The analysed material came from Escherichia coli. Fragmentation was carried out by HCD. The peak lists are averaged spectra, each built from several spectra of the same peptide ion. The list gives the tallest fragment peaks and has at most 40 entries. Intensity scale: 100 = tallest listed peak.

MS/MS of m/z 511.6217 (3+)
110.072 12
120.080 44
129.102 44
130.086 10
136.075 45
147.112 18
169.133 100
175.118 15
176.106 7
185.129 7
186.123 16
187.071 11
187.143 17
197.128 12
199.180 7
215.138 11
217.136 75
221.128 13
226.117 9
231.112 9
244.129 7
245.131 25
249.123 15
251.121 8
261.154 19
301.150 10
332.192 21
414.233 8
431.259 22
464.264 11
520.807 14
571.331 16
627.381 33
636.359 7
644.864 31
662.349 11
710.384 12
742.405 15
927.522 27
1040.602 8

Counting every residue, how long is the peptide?
The peptide has 14 residues.

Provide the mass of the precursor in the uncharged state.
It is 1531.843 Da, since (m/z − 1.00728) × 3 gives that value.

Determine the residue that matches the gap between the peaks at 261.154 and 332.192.
The peaks are 71.038 apart, matching alanine (A) with residue mass 71.037.

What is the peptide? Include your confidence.
1. LMFTIGKDPVVANK (99%)

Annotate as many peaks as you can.
147.11 (y1); 261.15 (y2); 332.19 (y3); 431.26 (y4); 627.38 (y6); 742.41 (y7); 927.52 (y9); 464.26 (y9++); 1040.60 (y10); 520.81 (y10++); 571.33 (y11++); 644.86 (y12++); 710.38 (y13++); 245.13 (b2); 129.10 (y1-H2O); 130.09 (y1-NH3); 244.13 (y2-NH3); 414.23 (y4-NH3); 217.14 (a2); 169.13 (PV-CO internal); 186.12 (GK internal); 187.14 (TI-CO internal); 197.13 (PV internal); 215.14 (TI internal); 221.13 (FT-CO internal); 231.11 (FT-H2O internal); 249.12 (FT internal); 301.15 (GKD internal); 120.08 (imm F)